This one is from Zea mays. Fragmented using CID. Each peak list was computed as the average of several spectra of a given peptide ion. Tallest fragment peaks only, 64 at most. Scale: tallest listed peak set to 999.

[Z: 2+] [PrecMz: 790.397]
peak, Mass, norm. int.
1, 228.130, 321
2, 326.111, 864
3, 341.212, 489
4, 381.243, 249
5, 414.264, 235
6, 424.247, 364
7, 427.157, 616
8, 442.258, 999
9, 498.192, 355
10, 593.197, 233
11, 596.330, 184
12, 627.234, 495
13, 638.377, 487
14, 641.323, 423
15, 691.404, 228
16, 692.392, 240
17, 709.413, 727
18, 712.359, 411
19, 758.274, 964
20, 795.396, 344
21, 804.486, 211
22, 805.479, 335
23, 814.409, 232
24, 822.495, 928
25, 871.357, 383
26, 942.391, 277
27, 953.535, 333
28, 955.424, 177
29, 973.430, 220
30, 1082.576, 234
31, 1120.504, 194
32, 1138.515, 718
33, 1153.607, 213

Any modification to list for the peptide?
Yes. What should be reported: carbamidomethylation on C13.

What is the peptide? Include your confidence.
INLTPVALMEATC(cam)F (99%)

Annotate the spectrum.
228.130 = b2 | 326.111 = y2 | 341.212 = b3 | 381.243 = int(PVAL) | 414.264 = a4 | 424.247 = b4-H2O | 427.157 = y3 | 442.258 = b4 | 498.192 = y4 | 627.234 = y5 | 638.377 = b6 | 641.323 = int(PVALME) | 691.404 = b7-H2O | 692.392 = b7-NH3 | 709.413 = b7 | 758.274 = y6 | 804.486 = b8-H2O | 822.495 = b8 | 871.357 = y7 | 942.391 = y8 | 953.535 = b9 | 1082.576 = b10 | 1120.504 = y10-H2O | 1138.515 = y10 | 1153.607 = b11